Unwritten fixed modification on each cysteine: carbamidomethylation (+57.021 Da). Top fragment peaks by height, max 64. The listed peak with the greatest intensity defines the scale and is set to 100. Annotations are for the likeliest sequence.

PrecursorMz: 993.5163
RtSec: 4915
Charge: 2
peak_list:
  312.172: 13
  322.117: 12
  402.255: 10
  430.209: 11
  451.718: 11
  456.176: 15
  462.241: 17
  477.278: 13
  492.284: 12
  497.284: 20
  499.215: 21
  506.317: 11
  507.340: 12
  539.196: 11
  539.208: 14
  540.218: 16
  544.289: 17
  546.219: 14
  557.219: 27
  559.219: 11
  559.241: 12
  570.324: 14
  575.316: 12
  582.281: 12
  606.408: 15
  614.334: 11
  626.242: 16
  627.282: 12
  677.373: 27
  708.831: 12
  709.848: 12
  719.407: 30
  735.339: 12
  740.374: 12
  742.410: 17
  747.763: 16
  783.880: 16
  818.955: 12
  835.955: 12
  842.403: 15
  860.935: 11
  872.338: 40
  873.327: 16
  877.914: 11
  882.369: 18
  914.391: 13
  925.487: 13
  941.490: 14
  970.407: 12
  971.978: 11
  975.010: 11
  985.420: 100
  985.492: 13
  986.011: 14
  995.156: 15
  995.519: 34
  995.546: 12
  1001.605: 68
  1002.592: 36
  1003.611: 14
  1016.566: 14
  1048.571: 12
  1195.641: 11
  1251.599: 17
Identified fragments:
1001.605: y9
456.176: b4
557.219: b5 +T
872.338: b8 +SNN
985.420: b9 +I
539.208: b5-H2O
626.242: b6-H2O
Putative peptide: (+26)-EGDQTSNNIPADIVFVLK
Confidence in the match: low
Close rivals: nothing close
Precursor neutral mass: 1985.018 Da

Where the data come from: The analysed material came from Homo sapiens. Sample details: material: esophagogastric junction tissue. For digestion, trypsin was used. Instrument | autoflex.